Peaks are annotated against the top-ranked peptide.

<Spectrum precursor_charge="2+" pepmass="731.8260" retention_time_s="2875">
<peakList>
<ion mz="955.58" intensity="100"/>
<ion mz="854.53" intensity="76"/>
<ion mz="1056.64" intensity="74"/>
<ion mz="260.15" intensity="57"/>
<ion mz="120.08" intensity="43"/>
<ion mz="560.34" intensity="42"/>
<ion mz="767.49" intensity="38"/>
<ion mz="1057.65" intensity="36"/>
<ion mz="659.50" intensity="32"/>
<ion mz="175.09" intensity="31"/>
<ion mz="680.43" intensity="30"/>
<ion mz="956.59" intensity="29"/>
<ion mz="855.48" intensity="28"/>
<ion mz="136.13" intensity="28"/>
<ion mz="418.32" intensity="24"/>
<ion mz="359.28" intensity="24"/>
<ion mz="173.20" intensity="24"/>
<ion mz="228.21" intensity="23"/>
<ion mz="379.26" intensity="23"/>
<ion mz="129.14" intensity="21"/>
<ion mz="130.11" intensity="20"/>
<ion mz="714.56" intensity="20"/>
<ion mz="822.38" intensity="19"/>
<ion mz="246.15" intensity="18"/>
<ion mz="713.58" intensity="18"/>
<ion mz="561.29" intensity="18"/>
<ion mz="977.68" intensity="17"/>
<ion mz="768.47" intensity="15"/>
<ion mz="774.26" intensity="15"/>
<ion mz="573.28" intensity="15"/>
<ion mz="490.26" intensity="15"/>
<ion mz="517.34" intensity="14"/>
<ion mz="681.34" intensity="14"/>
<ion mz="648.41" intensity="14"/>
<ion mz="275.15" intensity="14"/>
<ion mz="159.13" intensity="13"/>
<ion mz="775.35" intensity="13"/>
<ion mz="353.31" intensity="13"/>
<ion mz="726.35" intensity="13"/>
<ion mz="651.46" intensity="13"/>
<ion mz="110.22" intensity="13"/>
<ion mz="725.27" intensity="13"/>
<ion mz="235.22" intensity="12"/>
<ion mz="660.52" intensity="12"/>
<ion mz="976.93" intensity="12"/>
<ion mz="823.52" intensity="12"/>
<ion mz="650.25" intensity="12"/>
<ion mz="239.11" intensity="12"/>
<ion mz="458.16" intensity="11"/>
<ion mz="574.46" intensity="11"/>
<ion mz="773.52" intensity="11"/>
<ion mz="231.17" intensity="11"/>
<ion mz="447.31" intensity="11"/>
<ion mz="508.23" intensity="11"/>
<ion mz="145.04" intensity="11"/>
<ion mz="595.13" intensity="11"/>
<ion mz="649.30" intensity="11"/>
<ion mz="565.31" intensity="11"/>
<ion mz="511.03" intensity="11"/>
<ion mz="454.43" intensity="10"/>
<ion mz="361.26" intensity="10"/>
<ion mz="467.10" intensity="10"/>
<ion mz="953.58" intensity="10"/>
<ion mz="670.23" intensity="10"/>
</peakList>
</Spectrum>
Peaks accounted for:
mz,ion
955.58,y8
854.53,y7
1056.64,y9
260.15,b3
120.08,imm. F
767.49,y6
1057.65,y9+i
175.09,y1
680.43,y5
956.59,y8+i
855.48,y7+i
136.13,imm. Y
418.32,y3
379.26,a4
768.47,y6+i
490.26,b5-H2O
517.34,y4
681.34,y5+i
508.23,b5
145.04,b2
Proposed peptide: SGDFTTSSYVQDR
Probability correct: 99%
PTMs: none
Elemental formula: C61H91N17O25
Precursor error: +0.2 ppm
Intensity explained: 51%
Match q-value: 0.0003
Protein match: E3 ubiquitin-protein ligase MARCHF7 (MARCHF7, Q9H992)
Protein positions: 164-176
Organism: Homo sapiens
Measured neutral mass: 1461.637 Da

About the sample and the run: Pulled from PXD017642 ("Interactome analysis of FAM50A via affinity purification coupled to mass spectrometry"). The material is from Homo sapiens. Recorded for this sample: strain: HEK-293T/17; material: cells, whole-cell extract; extract: streptavidin affinity purification, on-bead tryptic digest. The peptides result from digestion with trypsin. The spectra come from Orbitrap Fusion, and fragmentation was by HCD. Fragments were measured at unit resolution, so match them within 0.5 m/z.